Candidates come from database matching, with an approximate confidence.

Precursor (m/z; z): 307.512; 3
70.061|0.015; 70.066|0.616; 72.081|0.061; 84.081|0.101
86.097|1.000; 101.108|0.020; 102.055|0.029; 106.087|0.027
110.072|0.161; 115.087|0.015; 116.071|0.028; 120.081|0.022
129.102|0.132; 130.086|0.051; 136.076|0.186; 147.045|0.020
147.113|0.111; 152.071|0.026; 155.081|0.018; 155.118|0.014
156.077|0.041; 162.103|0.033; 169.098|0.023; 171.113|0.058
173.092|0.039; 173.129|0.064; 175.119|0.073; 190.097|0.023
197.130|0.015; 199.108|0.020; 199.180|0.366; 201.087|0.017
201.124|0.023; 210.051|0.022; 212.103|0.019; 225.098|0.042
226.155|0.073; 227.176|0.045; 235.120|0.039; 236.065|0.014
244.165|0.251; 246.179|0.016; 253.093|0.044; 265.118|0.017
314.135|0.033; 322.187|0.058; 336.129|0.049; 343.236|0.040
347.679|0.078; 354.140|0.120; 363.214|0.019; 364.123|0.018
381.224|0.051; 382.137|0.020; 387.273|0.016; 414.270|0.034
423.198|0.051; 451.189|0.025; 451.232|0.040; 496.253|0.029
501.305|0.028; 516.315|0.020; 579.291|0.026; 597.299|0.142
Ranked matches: {"LLPTDHPK": "almost certain, 99%"}
PTMs: none; Chemical formula: C42H69N11O12; Calculated monoisotopic mass: 919.5127 Da; Bond coverage: 6 of 7; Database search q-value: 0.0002; From protein: CCHC-type domain-containing protein (CELE_F15D4.5, Q93513); Measured neutral mass: 919.514 Da; Order taken from the database: none
What each peak is:
70.066	immonium P
84.081	immonium K-17
86.097	immonium L/I
101.108	immonium K
110.072	immonium H
129.102	y1-18
130.086	y1-17
147.113	y1
171.113	internal-PT-28
199.108	internal-PT
199.180	a2
225.098	internal-DH-28
226.155	y2-18
227.176	b2
235.120	internal-HP
244.165	y2
253.093	internal-DH
314.135	internal-PTD
336.129	internal-TDH-18
347.679	y6^2
354.140	internal-TDH
363.214	y3-18
381.224	y3
496.253	y4
579.291	y5-18
597.299	y5

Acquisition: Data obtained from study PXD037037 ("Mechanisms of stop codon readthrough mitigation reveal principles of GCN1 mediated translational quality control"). Species listed for the study: Caenorhabditis elegans and Homo sapiens. Protease used: trypsin. Measured on Q Exactive HF (HCD).